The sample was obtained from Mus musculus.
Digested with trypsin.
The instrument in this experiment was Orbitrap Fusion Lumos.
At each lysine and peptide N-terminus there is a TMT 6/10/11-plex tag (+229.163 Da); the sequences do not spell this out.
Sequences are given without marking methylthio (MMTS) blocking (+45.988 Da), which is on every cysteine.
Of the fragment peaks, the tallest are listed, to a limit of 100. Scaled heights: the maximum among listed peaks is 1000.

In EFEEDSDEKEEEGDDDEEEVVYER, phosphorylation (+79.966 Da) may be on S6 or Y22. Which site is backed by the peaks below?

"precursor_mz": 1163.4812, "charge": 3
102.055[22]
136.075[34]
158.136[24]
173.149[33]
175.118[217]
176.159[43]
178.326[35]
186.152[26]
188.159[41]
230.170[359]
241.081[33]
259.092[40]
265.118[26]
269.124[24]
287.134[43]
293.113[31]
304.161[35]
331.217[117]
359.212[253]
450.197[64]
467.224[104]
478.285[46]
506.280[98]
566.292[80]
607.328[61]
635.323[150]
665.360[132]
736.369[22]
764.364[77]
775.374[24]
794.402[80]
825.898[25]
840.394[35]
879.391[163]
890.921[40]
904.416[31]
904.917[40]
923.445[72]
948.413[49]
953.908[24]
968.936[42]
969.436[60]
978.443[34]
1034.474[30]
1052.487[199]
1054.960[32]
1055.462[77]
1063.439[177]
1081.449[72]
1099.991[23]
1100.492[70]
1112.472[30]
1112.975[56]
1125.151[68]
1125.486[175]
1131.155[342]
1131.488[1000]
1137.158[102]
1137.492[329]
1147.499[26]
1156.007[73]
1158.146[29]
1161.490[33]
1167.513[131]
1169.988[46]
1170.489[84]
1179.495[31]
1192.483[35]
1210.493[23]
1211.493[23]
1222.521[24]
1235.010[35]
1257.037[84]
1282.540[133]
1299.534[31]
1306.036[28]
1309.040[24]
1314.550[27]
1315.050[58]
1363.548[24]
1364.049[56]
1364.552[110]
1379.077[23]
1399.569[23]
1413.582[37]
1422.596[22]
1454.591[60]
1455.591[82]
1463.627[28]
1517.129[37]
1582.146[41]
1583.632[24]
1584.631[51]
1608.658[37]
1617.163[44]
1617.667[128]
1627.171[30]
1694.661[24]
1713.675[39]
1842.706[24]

Position of the modification: S6. Written out: EFEEDS[Phospho]DEKEEEGDDDEEEVVYER. What is seen for y5 at 665.360, y8 at 1052.487 and y10 at 1282.540 fits S6 and does not fit Y22.

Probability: 99%
Ions assigned: 175.118: y1, 304.161: y2, 467.224: y3, 566.292: y4, 665.360: y5, 794.402: y6, 923.445: y7, 1052.487: y8, 1167.513: y9, 1282.540: y10, 1454.591: y12, 1583.632: y13, 1099.991: y16++, 359.212: b1, 506.280: b2, 635.323: b3, 764.364: b4, 879.391: b5, 287.134: y2-NH3, 450.197: y3-NH3, 1034.474: y8-H2O, 1694.661: y14-H2O, 1156.007: y17-NH3++, 948.413: b6-H3PO4, 1063.439: b7-H3PO4, 1192.483: b8-H3PO4, 775.374: b9-H3PO4++, 904.416: b11-H3PO4++, 968.936: b12-H3PO4++, 1054.960: b14-H3PO4++, 1112.472: b15-H3PO4++, 1169.988: b16-H3PO4++, 1363.548: b19-H3PO4++, 1584.631: b22-NH3++, 1608.658: b23-H3PO4++, 331.217: a1, 478.285: a2, 607.328: a3, 736.369: a4, 241.081: int(EE-H2O), 259.092: int(EE), 265.118: int(YE-CO), 293.113: int(YE), 102.055: immonium E, 136.075: immonium Y, 230.170: intact tag, 904.917: b11-H3PO4++ M+1, 969.436: b12-H3PO4++ M+1, 1055.462: b14-H3PO4++ M+1, 1112.975: b15-H3PO4++ M+1, 1170.489: b16-H3PO4++ M+1, 1364.049: b19-H3PO4++ M+1, 1364.552: b19-H3PO4++ M+2, 1455.591: y12 M+1